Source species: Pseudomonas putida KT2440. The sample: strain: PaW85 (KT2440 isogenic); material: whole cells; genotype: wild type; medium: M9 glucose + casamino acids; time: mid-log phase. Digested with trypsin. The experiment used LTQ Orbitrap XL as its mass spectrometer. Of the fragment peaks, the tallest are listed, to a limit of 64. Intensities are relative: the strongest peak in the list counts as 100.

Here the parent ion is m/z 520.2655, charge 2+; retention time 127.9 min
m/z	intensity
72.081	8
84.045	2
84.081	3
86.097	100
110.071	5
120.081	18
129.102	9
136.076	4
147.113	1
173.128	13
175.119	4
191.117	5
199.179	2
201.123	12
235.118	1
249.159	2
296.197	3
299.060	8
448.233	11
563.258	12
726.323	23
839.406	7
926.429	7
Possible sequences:
  LSIYDAAMR	very high
Calculated monoisotopic mass: 1038.5168 Da; Precursor error: -0.4 ppm; Backbone bonds with an ion: 6 of 8; Protein: Aconitate hydratase (acnA-I, Q88L24); Residues: 767-775; Measured neutral mass: 1038.516 Da
Peak labels:
72.081	8	?
84.045	2	?
84.081	3	?
86.097	100	immonium L/I
110.071	5	?
120.081	18	?
129.102	9	?
136.076	4	immonium Y
147.113	1	?
173.128	13	a2
175.119	4	y1
191.117	5	?
199.179	2	?
201.123	12	b2
235.118	1	?
249.159	2	?
296.197	3	b3-H2O
299.060	8	?
448.233	11	y4
563.258	12	y5
726.323	23	y6
839.406	7	y7
926.429	7	y8